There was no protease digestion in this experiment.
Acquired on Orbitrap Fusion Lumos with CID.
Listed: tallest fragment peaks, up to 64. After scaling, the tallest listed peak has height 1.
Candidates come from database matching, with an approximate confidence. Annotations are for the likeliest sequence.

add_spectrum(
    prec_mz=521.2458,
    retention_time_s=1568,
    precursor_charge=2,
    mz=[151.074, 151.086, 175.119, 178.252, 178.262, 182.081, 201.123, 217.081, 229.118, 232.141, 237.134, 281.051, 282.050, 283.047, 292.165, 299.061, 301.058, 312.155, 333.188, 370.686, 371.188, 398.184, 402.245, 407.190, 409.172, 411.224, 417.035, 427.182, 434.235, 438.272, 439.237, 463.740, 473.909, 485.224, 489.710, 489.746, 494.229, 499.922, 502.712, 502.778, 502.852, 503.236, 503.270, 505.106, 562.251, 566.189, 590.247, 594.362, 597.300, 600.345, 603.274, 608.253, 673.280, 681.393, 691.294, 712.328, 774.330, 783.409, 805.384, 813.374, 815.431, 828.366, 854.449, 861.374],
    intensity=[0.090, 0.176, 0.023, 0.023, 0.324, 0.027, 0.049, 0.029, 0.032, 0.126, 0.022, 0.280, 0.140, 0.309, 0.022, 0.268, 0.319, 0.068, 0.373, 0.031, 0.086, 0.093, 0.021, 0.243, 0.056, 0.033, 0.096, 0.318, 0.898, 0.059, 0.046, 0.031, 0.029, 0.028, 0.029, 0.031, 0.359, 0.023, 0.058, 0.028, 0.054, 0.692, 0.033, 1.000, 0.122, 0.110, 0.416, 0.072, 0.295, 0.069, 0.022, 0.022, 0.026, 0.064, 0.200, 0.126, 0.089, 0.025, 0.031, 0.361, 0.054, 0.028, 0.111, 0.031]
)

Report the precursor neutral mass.
1040.477 Da. Working: subtract the proton mass 1.00728 from the m/z, then multiply by 2.

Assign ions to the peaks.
{"175.119": "y1", "232.141": "y2", "333.188": "y3", "434.235": "y4", "597.300": "y5", "712.328": "y6", "813.374": "y7", "407.190": "y7++", "229.118": "b2", "608.253": "b5", "398.184": "y7-H2O++", "312.155": "b3-H2O", "427.182": "b4-H2O", "590.247": "b5-H2O", "691.294": "b6-H2O", "201.123": "a2"}

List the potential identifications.
EVTDYTTGR 0.99

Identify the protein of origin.
Long-chain-fatty-acid--CoA ligase 4 (ACSL4, O60488), residues 479 to 487.

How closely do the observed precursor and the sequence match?
Calculation gives m/z 521.2460, hence an error of -0.4 ppm.

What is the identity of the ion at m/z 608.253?
m/z: 608.253 | Ion: b5 | Description: the first 5 residues (EVTDY), charge 1+

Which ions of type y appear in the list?
y1, y2, y3, y4, y5, y6 and y7.